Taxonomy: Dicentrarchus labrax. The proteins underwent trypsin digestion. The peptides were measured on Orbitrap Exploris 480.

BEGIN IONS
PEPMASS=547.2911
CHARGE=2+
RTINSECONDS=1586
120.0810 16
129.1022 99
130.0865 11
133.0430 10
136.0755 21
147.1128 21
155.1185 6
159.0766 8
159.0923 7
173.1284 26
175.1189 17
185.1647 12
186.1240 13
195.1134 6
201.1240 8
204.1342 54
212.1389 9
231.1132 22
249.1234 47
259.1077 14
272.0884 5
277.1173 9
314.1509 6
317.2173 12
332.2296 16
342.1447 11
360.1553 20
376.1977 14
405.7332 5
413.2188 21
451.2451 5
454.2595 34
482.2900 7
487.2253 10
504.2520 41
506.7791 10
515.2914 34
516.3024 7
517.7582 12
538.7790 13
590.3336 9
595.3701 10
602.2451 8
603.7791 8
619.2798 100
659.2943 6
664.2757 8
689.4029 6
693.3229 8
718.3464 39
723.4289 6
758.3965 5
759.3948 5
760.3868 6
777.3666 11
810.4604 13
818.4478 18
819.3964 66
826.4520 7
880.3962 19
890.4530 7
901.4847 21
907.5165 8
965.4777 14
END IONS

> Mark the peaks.
129.1022 (y1-H2O), 204.1342 (y2), 504.2520 (b4), 515.2914 (precursor-CH4SO^2+), 901.4847 (y8-CH4SO), 147.1128 (y1), 818.4478 (y7), 259.1077 (b2-NH3), 965.4777 (y8), 186.1240 (y2-H2O), 538.7790 (precursor-NH3^2+), 317.2173 (y3), 130.0865 (y1-NH3), 777.3666 (b6), 487.2253 (b4-NH3), 133.0430 (imm. C(cam)), 212.1389 (b2-CH4SO), 590.3336 (y5), 664.2757 (b5), 890.4530 (b7), 826.4520 (b7-CH4SO), 689.4029 (y6)

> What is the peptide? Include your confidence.
KM(ox)EVC(cam)LLGK, 0.99

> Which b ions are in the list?
b4, b5, b6 and b7.

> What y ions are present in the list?
y1, y2, y3, y5, y6, y7 and y8.

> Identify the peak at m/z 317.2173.
m/z 317.2173: y3, the last 3 residues (LGK), charge 1+.